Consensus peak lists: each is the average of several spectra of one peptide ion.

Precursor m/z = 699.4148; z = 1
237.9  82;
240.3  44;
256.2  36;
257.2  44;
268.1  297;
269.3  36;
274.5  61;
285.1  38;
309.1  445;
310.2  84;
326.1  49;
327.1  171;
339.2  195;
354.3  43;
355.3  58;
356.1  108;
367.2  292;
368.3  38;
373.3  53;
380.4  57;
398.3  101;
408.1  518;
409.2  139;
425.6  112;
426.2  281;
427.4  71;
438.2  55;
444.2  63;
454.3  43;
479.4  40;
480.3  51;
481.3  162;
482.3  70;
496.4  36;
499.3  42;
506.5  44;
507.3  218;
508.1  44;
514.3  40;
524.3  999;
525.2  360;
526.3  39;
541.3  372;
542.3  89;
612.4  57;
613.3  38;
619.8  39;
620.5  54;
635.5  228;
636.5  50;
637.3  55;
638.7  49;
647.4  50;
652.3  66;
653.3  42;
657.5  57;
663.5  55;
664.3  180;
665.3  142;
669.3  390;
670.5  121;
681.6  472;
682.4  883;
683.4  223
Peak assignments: {"541.3": "y5", "327.1": "b4", "426.2": "b5", "356.1": "y3-NH3", "524.3": "y5-NH3", "309.1": "b4-H2O", "408.1": "b5-H2O", "507.3": "b6-H2O", "398.3": "a5", "409.2": "b5-H2O iso1", "427.4": "b5 iso1", "508.1": "b6-H2O iso1", "542.3": "y5 iso1"}
Rank 1: SAPAVVR
P(correct): 99%
Elemental formula: C30H54N10O9 | Matched intensity: 38% | Bonds covered: 3 of 6 | From protein: Uncharacterized protein YdeI (ydeI, P31130) | Taxon: Escherichia coli

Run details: The sample is from Escherichia coli. Note that fragmentation was by CID. Fragment m/z values are accurate only to about 0.5.